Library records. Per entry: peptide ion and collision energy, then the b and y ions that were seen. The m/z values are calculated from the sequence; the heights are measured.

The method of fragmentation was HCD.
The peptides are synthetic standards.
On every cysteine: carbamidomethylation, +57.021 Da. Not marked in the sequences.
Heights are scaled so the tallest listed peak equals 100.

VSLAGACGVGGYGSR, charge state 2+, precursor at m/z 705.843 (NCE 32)
175.119/57 [y1]
187.108/32 [b2]
262.151/7 [y2]
300.192/25 [b3]
319.172/25 [y3]
428.250/8 [b5]
456.703/7 [y9^2+]
482.236/5 [y4]
499.287/1 [b6]
520.733/1 [y11^2+]
539.257/10 [y5]
556.251/1 [y12^2+]
596.279/53 [y6]
612.793/4 [y13^2+]
656.309/16 [y14^2+]
659.318/2 [b7]
695.347/7 [y7]
716.340/3 [b8]
752.369/39 [y8]
815.408/2 [b9]
872.429/6 [b10]
912.399/46 [y9]
929.451/3 [b11]
983.436/26 [y10]
1040.458/100 [y11]
1111.495/55 [y12]
1224.579/11 [y13]
1311.611/3 [y14]

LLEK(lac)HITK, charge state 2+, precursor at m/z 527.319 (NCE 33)
147.113/29 [y1]
227.175/57 [b2]
248.160/18 [y2]
361.245/7 [y3]
414.235/11 [y6^2+]
470.777/37 [y7^2+]
498.303/26 [y4]
693.393/16 [b5]
698.420/29 [y5]
827.462/100 [y6]
940.546/37 [y7]

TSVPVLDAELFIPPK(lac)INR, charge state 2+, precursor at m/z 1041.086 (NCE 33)
175.119/5 [y1]
189.087/2 [b2]
288.155/1 [b3]
289.162/2 [y2]
385.208/2 [b4]
402.246/2 [y3]
484.277/1 [b5]
699.415/5 [y5]
796.468/100 [y6]
909.552/20 [y7]
912.467/1 [b9]
1025.551/1 [b10]
1056.620/26 [y8]
1169.704/17 [y9]
1298.747/12 [y10]
1369.784/9 [y11]
1484.811/11 [y12]
1597.895/7 [y13]
1696.963/1 [y14]
1794.016/4 [y15]

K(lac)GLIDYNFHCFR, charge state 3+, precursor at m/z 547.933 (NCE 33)
175.119/77 [y1]
258.145/83 [b2]
322.187/22 [y2]
371.229/100 [b3]
721.338/10 [y11^2+]

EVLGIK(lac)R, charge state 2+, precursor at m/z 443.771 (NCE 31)
175.119/17 [y1]
229.118/25 [b2]
273.174/6 [y4^2+]
329.716/30 [y5^2+]
342.202/1 [b3]
375.235/32 [y2]
379.250/1 [y6^2+]
399.224/2 [b4]
488.319/16 [y3]
512.308/1 [b5]
545.341/100 [y4]
658.425/67 [y5]
757.493/1 [y6]

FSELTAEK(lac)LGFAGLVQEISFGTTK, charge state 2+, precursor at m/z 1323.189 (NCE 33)
147.113/26 [y1]
235.108/19 [b2]
248.160/30 [y2]
349.208/10 [y3]
364.150/12 [b3]
406.230/32 [y4]
477.234/17 [b4]
553.298/51 [y5]
578.282/9 [b5]
640.330/100 [y6]
649.319/14 [b6]
753.414/38 [y7]
882.457/32 [y8]
882.464/32 [b16^2+]
978.478/17 [b8]
1010.515/27 [y9]
1109.584/16 [y10]
1279.689/46 [y12]
1350.726/29 [y13]
1497.795/13 [y14]
1536.794/14 [b14]
1554.816/45 [y15]

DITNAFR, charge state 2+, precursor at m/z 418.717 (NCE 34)
175.119/63 [y1]
229.118/6 [b2]
322.187/9 [y2]
393.224/18 [y3]
507.267/24 [y4]
608.315/100 [y5]

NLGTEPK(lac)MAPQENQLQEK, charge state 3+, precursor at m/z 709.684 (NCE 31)
147.113/45 [y1]
228.134/42 [b2]
276.155/26 [y2]
285.156/12 [b3]
323.182/3 [y5^2+]
386.203/14 [b4]
404.214/12 [y3]
406.711/10 [b7^2+]
472.231/8 [b8^2+]
507.750/1 [b9^2+]
515.246/22 [b5]
517.298/8 [y4]
556.276/2 [b10^2+]
557.280/100 [y9^2+]
592.799/5 [y10^2+]
612.299/13 [b6]
645.357/17 [y5]
758.377/2 [y12^2+]
759.400/28 [y6]
806.904/21 [y13^2+]
812.415/18 [b7]
888.442/30 [y7]
926.449/10 [b16^2+]
943.455/16 [b8]
950.459/1 [y16^2+]
1014.492/9 [b9]
1016.501/20 [y8]
1111.545/1 [b10]
1113.553/91 [y9]
1184.591/11 [y10]
1315.631/5 [y11]
1515.747/2 [y12]
1612.800/1 [y13]

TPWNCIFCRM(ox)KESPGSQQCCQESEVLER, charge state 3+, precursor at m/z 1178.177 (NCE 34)
175.119/100 [y1]
304.162/48 [y2]
417.246/75 [y3]
516.314/43 [y4]
732.389/96 [y6]
861.431/56 [y7]
989.490/35 [y8]
1679.706/42 [b27^2+]

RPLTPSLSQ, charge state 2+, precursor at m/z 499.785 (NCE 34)
147.076/100 [y1]
234.108/96 [y2]
254.161/5 [b2]
326.692/3 [b6^2+]
347.193/2 [y3]
367.245/8 [b3]
426.751/5 [b8^2+]
468.293/37 [b4]
531.277/11 [y5]
652.378/73 [b6]
765.462/80 [b7]
852.494/62 [b8]